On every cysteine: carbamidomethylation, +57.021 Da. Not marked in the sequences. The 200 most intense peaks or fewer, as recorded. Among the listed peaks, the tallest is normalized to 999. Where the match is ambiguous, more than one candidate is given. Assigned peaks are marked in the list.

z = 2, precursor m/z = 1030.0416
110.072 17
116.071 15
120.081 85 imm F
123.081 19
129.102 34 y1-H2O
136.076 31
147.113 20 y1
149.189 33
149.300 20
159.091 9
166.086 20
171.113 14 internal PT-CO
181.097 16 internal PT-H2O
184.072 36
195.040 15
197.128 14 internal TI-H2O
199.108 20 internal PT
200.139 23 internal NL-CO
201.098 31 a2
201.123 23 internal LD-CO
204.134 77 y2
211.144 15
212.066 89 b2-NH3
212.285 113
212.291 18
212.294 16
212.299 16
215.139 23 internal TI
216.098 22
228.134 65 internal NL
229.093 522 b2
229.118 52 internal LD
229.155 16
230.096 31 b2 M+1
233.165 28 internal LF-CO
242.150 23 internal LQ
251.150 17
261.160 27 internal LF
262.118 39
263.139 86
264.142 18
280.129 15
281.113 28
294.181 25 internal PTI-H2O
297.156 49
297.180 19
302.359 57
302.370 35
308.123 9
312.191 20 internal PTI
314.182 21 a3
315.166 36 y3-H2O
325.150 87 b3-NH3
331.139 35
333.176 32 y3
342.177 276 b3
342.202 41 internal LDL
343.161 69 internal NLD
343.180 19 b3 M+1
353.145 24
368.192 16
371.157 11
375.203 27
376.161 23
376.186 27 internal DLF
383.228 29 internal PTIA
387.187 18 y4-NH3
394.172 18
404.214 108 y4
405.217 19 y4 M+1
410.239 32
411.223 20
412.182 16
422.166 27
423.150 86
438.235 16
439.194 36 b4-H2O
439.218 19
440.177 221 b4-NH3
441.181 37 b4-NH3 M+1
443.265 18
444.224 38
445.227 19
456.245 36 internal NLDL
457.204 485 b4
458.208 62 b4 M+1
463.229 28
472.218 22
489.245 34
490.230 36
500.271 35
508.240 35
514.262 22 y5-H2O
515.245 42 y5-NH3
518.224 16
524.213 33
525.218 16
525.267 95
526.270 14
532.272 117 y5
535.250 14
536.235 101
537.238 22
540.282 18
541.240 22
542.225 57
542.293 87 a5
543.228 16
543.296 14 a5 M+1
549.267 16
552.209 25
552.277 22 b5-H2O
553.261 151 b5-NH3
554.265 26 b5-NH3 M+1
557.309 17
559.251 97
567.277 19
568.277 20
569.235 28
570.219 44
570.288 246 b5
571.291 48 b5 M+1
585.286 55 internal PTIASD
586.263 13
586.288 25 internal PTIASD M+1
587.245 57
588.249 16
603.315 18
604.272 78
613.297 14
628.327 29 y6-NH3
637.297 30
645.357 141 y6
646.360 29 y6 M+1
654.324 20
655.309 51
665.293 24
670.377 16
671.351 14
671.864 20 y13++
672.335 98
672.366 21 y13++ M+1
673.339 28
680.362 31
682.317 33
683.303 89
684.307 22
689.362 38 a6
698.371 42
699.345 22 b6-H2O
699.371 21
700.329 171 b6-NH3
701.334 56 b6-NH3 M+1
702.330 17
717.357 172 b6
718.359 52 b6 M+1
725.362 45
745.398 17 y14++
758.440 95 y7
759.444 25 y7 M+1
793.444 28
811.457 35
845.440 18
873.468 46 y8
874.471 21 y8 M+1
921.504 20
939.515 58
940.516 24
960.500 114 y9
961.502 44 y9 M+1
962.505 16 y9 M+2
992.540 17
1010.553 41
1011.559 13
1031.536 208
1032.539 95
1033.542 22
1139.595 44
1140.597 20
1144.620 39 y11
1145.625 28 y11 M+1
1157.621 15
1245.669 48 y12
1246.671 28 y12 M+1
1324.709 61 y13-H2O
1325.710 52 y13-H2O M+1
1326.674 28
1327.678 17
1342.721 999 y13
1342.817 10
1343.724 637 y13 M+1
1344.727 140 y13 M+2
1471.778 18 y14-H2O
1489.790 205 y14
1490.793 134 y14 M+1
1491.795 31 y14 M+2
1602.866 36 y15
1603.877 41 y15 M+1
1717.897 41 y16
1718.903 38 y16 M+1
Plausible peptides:
#1 NNLDLFPTIASDILQAEGK	near certain, 99%
Chemical formula: C91H147N23O31; Share of listed intensity explained: 67%; Cleavages seen: 16 of 18; Neutral mass: 2058.069 Da; Termini: one end was not made by the enzyme

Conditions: Taxon: Legionella pneumophila. Digestion protease: trypsin. MS2 spectra: HCD, acquired on Q Exactive.